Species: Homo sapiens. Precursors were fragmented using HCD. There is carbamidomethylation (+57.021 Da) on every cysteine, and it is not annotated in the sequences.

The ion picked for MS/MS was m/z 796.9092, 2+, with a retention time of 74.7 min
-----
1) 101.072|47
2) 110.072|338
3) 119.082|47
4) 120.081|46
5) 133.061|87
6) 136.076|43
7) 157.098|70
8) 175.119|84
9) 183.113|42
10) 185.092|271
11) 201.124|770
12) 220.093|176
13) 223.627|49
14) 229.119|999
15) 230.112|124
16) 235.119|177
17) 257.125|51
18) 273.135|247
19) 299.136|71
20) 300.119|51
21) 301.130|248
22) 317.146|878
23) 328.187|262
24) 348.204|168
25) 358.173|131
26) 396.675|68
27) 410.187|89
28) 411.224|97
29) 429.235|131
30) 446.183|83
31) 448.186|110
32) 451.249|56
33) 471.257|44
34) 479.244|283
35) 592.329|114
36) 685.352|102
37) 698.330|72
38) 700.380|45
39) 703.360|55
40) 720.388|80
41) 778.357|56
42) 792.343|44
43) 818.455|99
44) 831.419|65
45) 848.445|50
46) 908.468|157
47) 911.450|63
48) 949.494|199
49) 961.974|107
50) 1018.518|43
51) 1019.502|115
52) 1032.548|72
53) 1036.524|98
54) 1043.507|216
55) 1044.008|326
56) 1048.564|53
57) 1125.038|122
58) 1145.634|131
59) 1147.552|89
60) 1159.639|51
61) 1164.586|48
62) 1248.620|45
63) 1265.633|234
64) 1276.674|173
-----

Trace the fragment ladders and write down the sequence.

Neutral precursor mass: 1591.804 Da, from m/z 796.9092 at charge 2+.

y ions, from the C-terminus, starting at water plus a proton (19.018):
y1 133.061: +114.043 = N
y2 220.093: +87.032 = S
y3 317.146: +97.053 = P
y4 448.186: +131.040 = M
y6 698.330: +250.144 = possibly H + L/I (order not shown)
y8 908.468: +210.138 = possibly L/I + P (order not shown)
y9 1036.524: +128.056 = Q
y10 1164.586: +128.062 = Q
y11 1265.633: +101.047 = T
From: last y ion; to: whole peptide (MH+); difference: 327.18 = unidentified residues

Starting from a proton (1.007), the b series reads from the N-terminus:
b2 229.119: +228.112 = possibly D + L/I, or E + V, or M + P (order not shown)
b3 328.187: +99.068 = V
b4 429.235: +101.048 = T
b6 685.352: +256.117 = a mass that would fit Q + Q
b? 1032.548: +347.196 = unidentified residues
b? 1145.634: +113.086 = L/I
b? 1276.674: +131.040 = M
Last b -> MH+ - H2O (whole peptide): 298.13 = unidentified residues

b 1032.548 plus y 698.330 differs from the neutral mass plus two protons by 137.06 = H

From these steps alone: [228.112 Da]VTQQ[210.138 Da]HLMPSN. Each L may be isoleucine.

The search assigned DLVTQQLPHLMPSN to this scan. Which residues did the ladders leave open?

DL weighs 228.111, for the gap of 228.112.
LP weighs 210.137, for the gap of 210.138.
Total: 1591.803 Da calculated, 1591.804 Da from the precursor.

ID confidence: 0.99
Interpreted peaks: imm. Q at 101.07, imm. H at 110.07, y1 at 133.06, int PS-CO at 157.10, int PS at 185.09, a2 at 201.12, y2 at 220.09, b2 at 229.12, int TQ at 230.11, int PH at 235.12, int QQ at 257.13, y3-H2O at 299.14, y3-NH3 at 300.12, y3 at 317.15, b3 at 328.19, int LPH at 348.20, int TQQ at 358.17, b4-H2O at 411.22, b4 at 429.24, y4 at 448.19, int TQQL at 471.26, int PHLM at 479.24, b6 at 685.35, y6 at 698.33, y7-NH3 at 778.36, y8 at 908.47, y9-H2O at 1018.52, y9-NH3 at 1019.50, b9 at 1032.55, y9 at 1036.52, b10 at 1145.63, y10-NH3 at 1147.55, y10 at 1164.59, y11 at 1265.63, b11 at 1276.67